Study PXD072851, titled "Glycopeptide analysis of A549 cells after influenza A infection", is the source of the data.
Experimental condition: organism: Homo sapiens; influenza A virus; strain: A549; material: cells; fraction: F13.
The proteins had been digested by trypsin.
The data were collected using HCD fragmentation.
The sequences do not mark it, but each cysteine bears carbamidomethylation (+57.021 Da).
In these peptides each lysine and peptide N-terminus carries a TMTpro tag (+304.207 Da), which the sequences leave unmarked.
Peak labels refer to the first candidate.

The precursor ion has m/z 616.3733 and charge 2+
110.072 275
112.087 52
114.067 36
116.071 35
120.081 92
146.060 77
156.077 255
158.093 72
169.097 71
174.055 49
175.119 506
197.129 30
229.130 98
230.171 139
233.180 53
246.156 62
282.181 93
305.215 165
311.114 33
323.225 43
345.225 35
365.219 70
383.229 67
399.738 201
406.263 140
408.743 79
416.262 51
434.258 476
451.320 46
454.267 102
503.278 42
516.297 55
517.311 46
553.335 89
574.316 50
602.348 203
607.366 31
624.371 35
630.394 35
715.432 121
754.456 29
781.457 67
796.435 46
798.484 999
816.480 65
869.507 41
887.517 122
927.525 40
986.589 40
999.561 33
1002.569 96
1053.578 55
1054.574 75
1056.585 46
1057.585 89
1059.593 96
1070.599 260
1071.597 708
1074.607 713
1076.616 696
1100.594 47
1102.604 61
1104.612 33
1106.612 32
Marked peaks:
y1	175.119
y2	246.156
y3	345.225
y4	416.262
y5	517.311
y6	630.394
y8	798.484
b1	434.258
b3	602.348
b4	715.432
b5	816.480
b6	887.517
b7	986.589
y1-NH3	158.093
y2-NH3	229.130
y8-NH3	781.457
b6-H2O	869.507
a1	406.263
precursor-H2O++	607.366
internal-PAL	282.181
internal-PALT	383.229
internal-PALTA	454.267
internal-PALTAV	553.335
imm. R-NH3	112.087
tag ion	305.215
Possible identities:
1. EPALTAVAR, 99%
Modifications: only the fixed ones
Formula: C48[13C]7H95N13[15N]2O16
Monoisotopic mass: 1230.7257 Da
Explained intensity: 43%
Bond coverage: 7 of 8
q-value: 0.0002
Organism: Homo sapiens
Neutral mass: 1230.732 Da
Residues the ladder does not order: P2-A3